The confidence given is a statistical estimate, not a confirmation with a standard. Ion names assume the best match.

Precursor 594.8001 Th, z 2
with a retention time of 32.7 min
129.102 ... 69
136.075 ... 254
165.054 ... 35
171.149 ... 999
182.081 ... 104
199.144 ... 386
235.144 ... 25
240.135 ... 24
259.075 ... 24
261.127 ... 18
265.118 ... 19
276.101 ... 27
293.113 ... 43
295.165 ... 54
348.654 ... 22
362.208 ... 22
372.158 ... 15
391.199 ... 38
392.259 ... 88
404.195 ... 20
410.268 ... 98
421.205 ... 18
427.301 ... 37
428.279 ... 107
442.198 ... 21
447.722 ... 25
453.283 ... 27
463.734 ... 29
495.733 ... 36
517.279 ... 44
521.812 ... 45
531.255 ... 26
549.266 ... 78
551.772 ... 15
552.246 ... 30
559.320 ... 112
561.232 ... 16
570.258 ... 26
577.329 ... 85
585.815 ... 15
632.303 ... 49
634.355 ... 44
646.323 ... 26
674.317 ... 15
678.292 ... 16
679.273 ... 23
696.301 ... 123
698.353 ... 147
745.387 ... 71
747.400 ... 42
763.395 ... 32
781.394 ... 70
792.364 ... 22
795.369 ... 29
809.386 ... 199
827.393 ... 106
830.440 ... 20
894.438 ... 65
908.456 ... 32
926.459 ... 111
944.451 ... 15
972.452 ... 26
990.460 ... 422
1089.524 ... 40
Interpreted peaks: y1 +Y (182.081), y2 +L (295.165), y3 +M[+15.9949] (442.198), y4 +Q (570.258), y5 +K (698.353), y6 +E (827.393), y7 +Y (990.460), y7++ (495.733), y8 +V (1089.524), b2 +VV (199.144), b3 +Y (362.208), b6 +EKQ (747.400), b7 +M[+15.9949] (894.438), b7++ (447.722), y4-H2O (552.246), y5-CH4SO (634.355), y6-CH4SO (763.395), y6-H2O (809.386), y7-CH4SO (926.459), y7-H2O (972.452), y7-CH4SO++ (463.734), b7-CH4SO (830.440), a2 (171.149), internal M[+15.9949]L (261.127), internal YE-CO (265.118), internal QM[+15.9949] (276.101), internal YE (293.113), internal KQM[+15.9949] (404.195), internal YEK (421.205), internal KQM[+15.9949]L (517.279), internal YEKQ (549.266), imm. Y (136.075)
Leading candidate: VVYEKQM[+15.9949]LY
Confidence: almost certain, 99%
Mods: oxidation on M7; Molecular formula: C55H85N11O16S; Calculated monoisotopic mass: 1187.5896 Da; Error: -3.4 ppm; Explained intensity: 71%; Cleavages seen: 8 of 8; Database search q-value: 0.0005; Precursor neutral mass: 1187.586 Da

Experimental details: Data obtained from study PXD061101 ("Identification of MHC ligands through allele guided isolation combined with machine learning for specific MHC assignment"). The sample analysed here came from Homo sapiens. The study tests how the acetonitrile concentration used to elute MHC class I ligands from C18 cartridges changes which ligands are recovered, including modified peptides and allele-specific ligands. Immunoprecipitated MHC eluates from one cell line lysate were split and eluted with 5%, 20%, 35%, 50% acetonitrile or a sequential mix. The data also support a new MHC class I ligand prediction algorithm. Experimental condition: strain: LP-1; material: cell line MHC class I immunopeptides; extract: 35% acetonitrile C18 elution. There was no protease digestion in this experiment. Fragmentation by HCD; spectra measured on Q Exactive.